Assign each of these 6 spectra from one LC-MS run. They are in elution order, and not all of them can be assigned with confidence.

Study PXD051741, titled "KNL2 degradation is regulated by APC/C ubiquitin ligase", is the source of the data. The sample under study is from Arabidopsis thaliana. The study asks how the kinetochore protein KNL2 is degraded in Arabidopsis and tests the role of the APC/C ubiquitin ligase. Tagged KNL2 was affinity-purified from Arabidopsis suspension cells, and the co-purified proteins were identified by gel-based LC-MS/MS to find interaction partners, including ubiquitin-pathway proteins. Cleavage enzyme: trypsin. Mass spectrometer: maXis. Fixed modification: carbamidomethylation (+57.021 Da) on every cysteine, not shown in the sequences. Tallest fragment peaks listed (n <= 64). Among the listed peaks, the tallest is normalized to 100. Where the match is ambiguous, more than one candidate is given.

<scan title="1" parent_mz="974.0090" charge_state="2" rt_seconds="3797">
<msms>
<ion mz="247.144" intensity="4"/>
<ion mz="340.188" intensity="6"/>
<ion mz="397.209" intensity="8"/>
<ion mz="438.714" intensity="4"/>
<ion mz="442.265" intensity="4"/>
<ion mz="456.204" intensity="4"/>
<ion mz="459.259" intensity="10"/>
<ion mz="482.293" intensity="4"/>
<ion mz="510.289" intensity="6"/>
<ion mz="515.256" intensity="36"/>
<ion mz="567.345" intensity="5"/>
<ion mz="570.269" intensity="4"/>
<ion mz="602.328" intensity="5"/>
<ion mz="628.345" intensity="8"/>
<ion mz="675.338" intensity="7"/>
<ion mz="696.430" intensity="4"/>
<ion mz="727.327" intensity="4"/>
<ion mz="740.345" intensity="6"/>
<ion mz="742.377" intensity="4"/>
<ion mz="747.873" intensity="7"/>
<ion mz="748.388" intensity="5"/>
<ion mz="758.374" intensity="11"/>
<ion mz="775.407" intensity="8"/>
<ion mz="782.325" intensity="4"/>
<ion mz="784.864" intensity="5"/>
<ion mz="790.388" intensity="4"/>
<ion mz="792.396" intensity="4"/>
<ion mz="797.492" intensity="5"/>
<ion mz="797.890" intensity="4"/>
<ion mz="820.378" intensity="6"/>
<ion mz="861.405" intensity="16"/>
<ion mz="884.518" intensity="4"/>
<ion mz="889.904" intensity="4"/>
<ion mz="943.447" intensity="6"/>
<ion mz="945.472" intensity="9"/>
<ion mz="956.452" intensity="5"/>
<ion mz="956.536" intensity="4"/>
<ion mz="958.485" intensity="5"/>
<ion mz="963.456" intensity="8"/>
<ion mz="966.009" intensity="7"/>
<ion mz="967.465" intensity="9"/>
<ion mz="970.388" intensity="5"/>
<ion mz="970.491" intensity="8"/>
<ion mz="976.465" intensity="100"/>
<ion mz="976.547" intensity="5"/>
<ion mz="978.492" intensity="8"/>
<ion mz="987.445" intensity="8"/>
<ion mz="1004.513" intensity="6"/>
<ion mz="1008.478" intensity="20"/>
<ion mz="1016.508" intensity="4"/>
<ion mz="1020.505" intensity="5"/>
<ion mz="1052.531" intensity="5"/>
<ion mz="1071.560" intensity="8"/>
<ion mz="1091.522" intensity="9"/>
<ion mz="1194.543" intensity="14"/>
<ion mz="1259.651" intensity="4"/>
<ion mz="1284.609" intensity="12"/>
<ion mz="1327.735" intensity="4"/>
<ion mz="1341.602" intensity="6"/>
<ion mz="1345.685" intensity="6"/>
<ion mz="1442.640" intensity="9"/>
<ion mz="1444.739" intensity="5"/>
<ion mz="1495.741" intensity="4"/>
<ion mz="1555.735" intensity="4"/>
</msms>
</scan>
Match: FNIQVNNLTQFLPQDR
Confidence: 90%
Calculated monoisotopic mass: 1946.0010 Da; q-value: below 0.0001
Identified fragments:
515.26  y_4
602.33  b_5
628.35  y_5
758.37  y_6-NH3
775.41  y_6
1004.51  y_8
1345.69  y_11
1444.74  y_12

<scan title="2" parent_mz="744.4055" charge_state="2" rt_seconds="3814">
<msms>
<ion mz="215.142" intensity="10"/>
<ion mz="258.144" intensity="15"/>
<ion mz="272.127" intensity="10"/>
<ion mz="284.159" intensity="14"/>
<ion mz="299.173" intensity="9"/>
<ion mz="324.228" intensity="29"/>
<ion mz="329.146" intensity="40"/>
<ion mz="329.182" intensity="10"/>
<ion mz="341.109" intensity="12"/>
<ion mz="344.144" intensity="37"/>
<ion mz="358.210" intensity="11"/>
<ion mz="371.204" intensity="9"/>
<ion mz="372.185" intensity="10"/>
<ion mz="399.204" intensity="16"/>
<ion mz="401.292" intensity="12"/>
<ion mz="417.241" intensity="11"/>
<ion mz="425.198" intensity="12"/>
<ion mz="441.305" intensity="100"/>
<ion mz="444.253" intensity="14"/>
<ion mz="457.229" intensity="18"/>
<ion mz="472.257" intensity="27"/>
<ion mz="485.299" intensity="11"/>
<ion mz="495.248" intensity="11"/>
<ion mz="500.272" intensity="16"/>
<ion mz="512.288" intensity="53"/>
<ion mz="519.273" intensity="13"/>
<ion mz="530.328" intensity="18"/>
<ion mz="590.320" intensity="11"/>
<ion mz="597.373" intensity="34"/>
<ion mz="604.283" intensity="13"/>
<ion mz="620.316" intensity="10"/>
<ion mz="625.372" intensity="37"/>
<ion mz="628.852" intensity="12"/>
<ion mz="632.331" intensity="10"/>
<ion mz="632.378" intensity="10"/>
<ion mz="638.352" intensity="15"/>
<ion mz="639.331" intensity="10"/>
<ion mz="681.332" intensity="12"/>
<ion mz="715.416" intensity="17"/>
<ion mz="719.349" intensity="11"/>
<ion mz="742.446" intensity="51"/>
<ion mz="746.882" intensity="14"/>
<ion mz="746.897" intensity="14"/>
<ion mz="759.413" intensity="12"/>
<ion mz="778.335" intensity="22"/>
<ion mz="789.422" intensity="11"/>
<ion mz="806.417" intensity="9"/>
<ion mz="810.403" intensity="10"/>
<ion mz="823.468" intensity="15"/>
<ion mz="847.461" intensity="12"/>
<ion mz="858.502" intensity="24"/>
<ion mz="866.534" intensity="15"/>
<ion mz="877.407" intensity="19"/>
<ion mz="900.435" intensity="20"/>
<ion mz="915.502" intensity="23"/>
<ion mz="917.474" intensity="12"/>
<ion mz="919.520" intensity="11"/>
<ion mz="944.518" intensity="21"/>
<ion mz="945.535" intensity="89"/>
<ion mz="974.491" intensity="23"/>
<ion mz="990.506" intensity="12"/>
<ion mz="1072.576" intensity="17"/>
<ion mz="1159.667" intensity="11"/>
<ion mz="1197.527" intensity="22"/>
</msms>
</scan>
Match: DVNLTSNLTEILR
Confidence: 90%
Calculated monoisotopic mass: 1486.7991 Da; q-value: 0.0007
Identified fragments:
329.15  b_3
425.20  b_4-NH3
530.33  y_4
858.50  y_7
945.54  y_8
1159.67  y_10

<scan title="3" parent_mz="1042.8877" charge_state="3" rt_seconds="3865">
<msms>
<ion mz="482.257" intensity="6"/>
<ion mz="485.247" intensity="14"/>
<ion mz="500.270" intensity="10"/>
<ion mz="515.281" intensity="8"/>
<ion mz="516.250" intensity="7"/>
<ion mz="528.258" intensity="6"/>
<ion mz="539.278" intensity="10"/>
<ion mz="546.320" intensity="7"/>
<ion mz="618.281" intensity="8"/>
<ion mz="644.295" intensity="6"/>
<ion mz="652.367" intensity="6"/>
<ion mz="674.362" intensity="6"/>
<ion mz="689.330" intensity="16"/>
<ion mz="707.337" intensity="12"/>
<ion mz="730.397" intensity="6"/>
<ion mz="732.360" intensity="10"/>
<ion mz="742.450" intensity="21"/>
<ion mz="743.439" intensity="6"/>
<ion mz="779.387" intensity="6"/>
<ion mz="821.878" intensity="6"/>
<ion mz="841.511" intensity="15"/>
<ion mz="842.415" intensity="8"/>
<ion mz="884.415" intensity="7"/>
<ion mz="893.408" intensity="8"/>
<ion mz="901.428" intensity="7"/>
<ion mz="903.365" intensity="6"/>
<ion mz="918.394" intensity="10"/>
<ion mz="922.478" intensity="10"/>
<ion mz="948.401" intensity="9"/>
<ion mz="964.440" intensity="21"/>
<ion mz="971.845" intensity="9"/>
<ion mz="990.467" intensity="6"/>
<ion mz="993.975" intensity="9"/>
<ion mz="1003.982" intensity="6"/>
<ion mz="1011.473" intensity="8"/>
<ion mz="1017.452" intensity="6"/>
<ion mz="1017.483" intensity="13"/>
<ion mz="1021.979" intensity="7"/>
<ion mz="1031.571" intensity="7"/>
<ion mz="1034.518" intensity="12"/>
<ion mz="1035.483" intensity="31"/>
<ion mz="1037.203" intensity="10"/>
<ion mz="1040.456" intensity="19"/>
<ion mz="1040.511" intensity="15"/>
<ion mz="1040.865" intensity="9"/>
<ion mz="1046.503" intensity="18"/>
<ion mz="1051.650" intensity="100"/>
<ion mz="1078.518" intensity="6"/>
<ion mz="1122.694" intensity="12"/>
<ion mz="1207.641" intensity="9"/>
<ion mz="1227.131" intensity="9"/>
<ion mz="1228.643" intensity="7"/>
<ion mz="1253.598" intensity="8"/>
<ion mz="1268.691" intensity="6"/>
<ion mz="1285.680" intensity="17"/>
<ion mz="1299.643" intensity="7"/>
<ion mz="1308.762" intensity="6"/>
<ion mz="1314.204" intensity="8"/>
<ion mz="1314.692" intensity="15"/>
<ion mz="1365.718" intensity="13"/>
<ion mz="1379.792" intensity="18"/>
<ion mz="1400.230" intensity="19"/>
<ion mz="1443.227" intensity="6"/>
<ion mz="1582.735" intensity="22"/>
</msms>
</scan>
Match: DVIATGGVDATAVLFDRPSGQILSTLTGHSK
Confidence: 60%
Identified fragments:
482.26  b_5-H2O
500.27  b_5
539.28  b_6-H2O
922.48  y_17++
1037.20  parent-NH3+++
1207.64  y_23++
1285.68  y_25++
1314.20  y_26++
1400.23  y_28++

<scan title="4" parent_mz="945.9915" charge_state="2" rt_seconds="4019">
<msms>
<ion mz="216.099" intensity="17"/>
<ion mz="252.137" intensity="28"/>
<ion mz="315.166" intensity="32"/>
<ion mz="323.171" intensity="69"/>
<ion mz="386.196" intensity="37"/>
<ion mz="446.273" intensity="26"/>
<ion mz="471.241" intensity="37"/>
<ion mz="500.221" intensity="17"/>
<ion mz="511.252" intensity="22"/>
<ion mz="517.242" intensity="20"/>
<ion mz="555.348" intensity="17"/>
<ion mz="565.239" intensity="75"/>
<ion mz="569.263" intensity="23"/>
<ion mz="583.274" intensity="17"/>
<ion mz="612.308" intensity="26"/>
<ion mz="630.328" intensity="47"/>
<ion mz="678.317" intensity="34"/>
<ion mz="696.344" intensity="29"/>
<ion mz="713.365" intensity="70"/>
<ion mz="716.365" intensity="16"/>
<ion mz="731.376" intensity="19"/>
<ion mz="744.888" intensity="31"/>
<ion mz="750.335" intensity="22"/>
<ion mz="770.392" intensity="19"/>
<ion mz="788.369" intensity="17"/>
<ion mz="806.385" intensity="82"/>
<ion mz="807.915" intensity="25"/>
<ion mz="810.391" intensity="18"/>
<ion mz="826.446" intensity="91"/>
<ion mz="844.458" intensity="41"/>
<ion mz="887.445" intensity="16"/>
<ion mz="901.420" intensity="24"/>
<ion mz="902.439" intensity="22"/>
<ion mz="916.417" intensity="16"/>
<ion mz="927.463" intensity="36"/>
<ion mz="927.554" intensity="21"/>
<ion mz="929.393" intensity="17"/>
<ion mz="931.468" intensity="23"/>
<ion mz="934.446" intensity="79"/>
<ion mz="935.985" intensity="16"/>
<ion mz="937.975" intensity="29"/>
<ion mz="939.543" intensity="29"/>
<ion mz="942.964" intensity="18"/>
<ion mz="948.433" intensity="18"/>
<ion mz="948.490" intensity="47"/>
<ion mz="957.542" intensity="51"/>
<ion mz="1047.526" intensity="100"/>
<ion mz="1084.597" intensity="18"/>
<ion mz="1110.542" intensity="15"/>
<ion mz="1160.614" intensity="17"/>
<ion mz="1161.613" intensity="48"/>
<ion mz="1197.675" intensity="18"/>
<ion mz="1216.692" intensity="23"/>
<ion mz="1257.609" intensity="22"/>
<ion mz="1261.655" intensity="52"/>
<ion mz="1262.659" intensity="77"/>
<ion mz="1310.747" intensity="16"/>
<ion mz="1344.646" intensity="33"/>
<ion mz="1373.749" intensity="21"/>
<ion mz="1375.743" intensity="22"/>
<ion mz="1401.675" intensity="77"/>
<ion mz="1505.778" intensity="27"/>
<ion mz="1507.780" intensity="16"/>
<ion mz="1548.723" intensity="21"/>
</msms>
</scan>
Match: TNVAMLTILQQLEM[+15.9949]NR
Confidence: 99%
Calculated monoisotopic mass: 1889.9703 Da; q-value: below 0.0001
Identified fragments:
216.10  b_2
315.17  b_3
500.22  b_5-NH3
517.24  b_5
565.24  y_4
630.33  b_6
678.32  y_5
713.37  b_7-H2O
731.38  b_7
744.89  y_12-NH3++
788.37  y_6-H2O
806.39  y_6
826.45  b_8-H2O
844.46  b_8
934.45  y_7
957.54  b_9
1047.53  y_8
1160.61  y_9
1261.66  y_10
1262.66  y_10 isotope
1310.75  y_11-CH4SO
1505.78  y_12

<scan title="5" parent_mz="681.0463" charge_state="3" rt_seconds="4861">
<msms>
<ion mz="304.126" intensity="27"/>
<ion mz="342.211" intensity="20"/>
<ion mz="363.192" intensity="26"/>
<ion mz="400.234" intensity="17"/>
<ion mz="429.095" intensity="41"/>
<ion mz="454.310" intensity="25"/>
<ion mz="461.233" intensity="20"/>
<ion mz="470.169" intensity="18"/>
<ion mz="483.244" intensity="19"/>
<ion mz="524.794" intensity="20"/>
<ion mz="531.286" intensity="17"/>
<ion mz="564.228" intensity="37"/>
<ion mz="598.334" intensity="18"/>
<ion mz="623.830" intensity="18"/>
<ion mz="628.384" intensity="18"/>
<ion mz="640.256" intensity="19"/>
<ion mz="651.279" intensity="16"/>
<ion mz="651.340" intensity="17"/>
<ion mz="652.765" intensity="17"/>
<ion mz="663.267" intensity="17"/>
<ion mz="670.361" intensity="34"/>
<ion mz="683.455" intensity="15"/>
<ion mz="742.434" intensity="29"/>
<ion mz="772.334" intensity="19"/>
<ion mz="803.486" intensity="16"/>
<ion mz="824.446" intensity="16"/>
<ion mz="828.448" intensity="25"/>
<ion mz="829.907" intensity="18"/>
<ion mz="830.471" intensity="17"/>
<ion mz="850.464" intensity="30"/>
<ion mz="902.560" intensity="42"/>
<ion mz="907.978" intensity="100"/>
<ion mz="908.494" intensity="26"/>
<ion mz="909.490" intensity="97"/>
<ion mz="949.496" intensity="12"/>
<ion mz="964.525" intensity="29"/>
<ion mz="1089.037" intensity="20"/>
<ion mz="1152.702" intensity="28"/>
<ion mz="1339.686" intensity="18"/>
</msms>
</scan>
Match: LLDESSMLHLVTLLISEK
Confidence: 99%
Calculated monoisotopic mass: 2040.1177 Da; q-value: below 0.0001
Identified fragments:
363.19  y_3
670.36  b_12++
742.43  y_13++
803.49  y_7
850.46  y_15++
902.56  y_8
907.98  y_16++
964.53  y_17++
1152.70  y_10
1339.69  b_12

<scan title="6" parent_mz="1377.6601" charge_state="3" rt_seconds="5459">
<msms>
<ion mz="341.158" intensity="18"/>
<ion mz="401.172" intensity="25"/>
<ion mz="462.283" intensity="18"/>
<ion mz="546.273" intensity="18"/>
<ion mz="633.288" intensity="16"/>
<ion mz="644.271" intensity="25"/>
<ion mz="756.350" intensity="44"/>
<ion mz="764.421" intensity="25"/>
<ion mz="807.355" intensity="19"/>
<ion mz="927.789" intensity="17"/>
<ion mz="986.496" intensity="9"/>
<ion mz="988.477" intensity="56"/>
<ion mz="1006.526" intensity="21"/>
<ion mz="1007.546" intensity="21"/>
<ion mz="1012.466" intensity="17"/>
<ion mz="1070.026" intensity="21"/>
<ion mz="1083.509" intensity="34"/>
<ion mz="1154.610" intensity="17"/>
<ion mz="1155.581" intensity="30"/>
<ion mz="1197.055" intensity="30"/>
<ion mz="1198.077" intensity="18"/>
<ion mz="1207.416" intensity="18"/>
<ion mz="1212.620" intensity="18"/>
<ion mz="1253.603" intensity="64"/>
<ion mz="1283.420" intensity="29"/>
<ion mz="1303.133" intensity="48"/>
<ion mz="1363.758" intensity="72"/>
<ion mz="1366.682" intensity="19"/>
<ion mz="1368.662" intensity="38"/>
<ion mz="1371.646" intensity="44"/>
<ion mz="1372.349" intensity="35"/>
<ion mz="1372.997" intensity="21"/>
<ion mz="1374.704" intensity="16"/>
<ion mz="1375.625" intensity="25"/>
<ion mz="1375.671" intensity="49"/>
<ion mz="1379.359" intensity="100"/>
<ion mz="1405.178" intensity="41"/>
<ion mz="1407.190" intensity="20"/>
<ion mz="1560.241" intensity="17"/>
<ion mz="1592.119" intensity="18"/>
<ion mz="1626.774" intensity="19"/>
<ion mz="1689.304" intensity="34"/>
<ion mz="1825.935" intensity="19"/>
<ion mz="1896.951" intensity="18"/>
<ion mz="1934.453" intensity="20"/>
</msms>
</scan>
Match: [+42.0106]-ASEANQLQQAQLAMVLGSDSAPFETLISHLMSSSNEQR
Confidence: 90%
Calculated monoisotopic mass: 4129.9685 Da; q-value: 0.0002
Identified fragments:
401.17  b_4
546.27  y_4
633.29  y_5
756.35  b_7
807.36  y_7
988.48  y_17++
1012.47  b_9
1083.51  b_10
1197.06  y_22++
1253.60  y_23++
1303.13  y_24++
1368.66  y_25++
1371.65  parent-H2O+++
1560.24  y_29++